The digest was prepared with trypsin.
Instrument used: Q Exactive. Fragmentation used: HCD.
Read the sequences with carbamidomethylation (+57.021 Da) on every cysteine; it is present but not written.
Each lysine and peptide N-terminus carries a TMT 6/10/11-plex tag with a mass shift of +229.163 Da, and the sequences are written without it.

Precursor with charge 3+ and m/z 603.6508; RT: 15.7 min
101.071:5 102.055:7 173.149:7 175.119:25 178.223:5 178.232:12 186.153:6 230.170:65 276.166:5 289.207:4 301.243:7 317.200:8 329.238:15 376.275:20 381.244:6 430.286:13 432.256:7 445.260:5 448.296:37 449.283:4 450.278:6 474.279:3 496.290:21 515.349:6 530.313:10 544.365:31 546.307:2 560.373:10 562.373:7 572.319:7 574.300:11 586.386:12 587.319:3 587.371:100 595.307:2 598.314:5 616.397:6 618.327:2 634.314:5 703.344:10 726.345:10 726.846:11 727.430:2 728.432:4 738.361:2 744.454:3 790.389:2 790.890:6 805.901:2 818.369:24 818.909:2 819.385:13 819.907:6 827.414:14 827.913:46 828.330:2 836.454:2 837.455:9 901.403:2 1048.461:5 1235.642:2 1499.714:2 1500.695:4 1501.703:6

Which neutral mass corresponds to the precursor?
1807.931 Da; that is (m/z − 1.00728) times 3.

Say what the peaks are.
whole tag = 230.170; b5 = 818.369; y6 2+ = 496.290; y1 = 376.275; b3 = 574.300; b4 = 703.344; b1 = 317.200; imm E = 102.055; y4 2+ = 381.244; y2-NH3 = 515.349; y3-NH3 = 616.397; b2 = 445.260; imm Q = 101.071; b7 = 1048.461; a1 = 289.207; y4-NH3 = 744.454; b6-H2O = 901.403; y10-NH3 2+ = 738.361; a3 = 546.307; y8 2+ = 618.327; y8 = 1235.642

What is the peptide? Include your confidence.
SQEEDTEQTRK
How sure: 99%

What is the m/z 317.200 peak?
The identity of the m/z 317.200 peak is b1: the first residue (S), charge 1+.

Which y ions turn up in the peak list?
y1, y4, y6 and y8.

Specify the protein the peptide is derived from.
DNA replication licensing factor MCM3 (Mcm3, D3ZFP4), residues 681 to 691 (shared; other genes: 1).

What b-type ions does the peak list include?
b1, b2, b3, b4, b5 and b7.